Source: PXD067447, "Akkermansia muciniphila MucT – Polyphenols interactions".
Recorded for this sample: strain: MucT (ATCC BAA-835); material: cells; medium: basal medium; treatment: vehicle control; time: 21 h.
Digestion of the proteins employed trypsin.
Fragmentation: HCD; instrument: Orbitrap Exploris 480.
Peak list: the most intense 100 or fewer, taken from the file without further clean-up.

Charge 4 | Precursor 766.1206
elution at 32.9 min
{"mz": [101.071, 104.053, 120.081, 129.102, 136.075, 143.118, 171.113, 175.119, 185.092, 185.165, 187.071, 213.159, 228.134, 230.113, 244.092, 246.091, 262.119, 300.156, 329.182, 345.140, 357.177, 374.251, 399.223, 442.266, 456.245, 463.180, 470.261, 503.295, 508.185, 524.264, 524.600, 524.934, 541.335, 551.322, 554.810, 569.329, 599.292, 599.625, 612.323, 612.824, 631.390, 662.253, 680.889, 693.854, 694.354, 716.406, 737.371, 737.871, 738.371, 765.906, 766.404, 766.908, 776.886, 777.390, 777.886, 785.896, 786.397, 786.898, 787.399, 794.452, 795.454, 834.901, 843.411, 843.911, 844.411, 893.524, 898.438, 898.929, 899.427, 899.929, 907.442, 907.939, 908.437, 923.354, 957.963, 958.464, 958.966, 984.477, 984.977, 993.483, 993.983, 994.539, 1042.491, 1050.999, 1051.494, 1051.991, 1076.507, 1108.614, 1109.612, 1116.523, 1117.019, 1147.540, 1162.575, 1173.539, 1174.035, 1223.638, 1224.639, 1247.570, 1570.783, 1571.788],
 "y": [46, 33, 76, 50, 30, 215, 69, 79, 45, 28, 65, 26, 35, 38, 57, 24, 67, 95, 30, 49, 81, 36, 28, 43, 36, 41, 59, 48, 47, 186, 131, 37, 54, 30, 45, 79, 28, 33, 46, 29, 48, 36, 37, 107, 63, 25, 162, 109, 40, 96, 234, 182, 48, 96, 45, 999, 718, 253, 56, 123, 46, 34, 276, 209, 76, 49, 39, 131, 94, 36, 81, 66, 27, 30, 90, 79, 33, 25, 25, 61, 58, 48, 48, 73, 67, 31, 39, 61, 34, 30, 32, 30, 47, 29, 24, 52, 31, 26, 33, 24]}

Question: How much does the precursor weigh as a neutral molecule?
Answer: (m/z − 1.00728) × 4 = 3060.453 Da.

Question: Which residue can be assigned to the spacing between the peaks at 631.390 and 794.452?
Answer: The gap amounts to 163.062; the matching residue is tyrosine (Y) at residue mass 163.063.

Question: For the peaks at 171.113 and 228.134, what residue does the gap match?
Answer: A gap of 57.021 fits glycine (G), residue mass 57.021.

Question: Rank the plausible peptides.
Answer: GIGELVFNMDATQDPSYDNTVYKEAKR - 99%

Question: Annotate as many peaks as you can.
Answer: {"101.07": "immonium Q", "104.05": "immonium M", "120.08": "immonium F", "136.08": "immonium Y", "143.12": "a2", "171.11": "b2", "175.12": "y1", "185.09": "internal PS", "185.17": "internal LV-CO", "187.07": "internal GE", "213.16": "internal LV", "228.13": "b3", "230.11": "internal TQ", "244.09": "internal QD", "246.09": "internal NM", "262.12": "internal FN", "300.16": "internal IGE", "329.18": "a4", "345.14": "internal TQD", "357.18": "b4", "374.25": "y3", "399.22": "internal GELV", "442.27": "a5", "463.18": "internal DPSY", "470.26": "b5", "503.30": "y4", "508.19": "internal FNMD", "524.26": "y13+++", "524.60": "y13+++ isotope", "524.93": "y13+++ 2nd isotope", "541.34": "a6", "551.32": "b6-H2O", "554.81": "y9++", "569.33": "b6", "612.32": "y10++", "612.82": "y10++ isotope", "631.39": "y5", "693.85": "y11++", "694.35": "y11++ isotope", "716.41": "b7", "737.37": "y12++", "737.87": "y12++ isotope", "738.37": "y12++ 2nd isotope", "776.89": "y13-H2O++", "777.39": "y13-NH3++", "777.89": "y13-NH3++ isotope", "785.90": "y13++", "786.40": "y13++ isotope", "786.90": "y13++ 2nd isotope", "787.40": "y13++ 3rd isotope", "794.45": "y6", "795.45": "y6 isotope", "834.90": "y14-NH3++", "843.41": "y14++", "843.91": "y14++ isotope", "844.41": "y14++ 2nd isotope", "893.52": "y7", "898.44": "y15-H2O++", "898.93": "y15-NH3++", "899.43": "y15-NH3++ isotope", "899.93": "y15-NH3++ 2nd isotope", "907.44": "y15++", "907.94": "y15++ isotope", "908.44": "y15++ 2nd isotope", "957.96": "y16++", "958.46": "y16++ isotope", "958.97": "y16++ 2nd isotope", "984.48": "y17-H2O++", "984.98": "y17-H2O++ isotope", "993.48": "y17++", "993.98": "y17++ isotope", "1042.49": "y18-NH3++", "1051.00": "y18++", "1051.49": "y18++ isotope", "1051.99": "y18++ 2nd isotope", "1076.51": "b10", "1108.61": "y9", "1109.61": "y9 isotope", "1116.52": "y19++", "1117.02": "y19++ isotope", "1147.54": "b11", "1173.54": "y20++", "1174.04": "y20++ isotope", "1223.64": "y10", "1224.64": "y10 isotope", "1570.78": "y13", "1571.79": "y13 isotope"}

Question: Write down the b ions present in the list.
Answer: b2, b3, b4, b5, b6, b7, b10 and b11.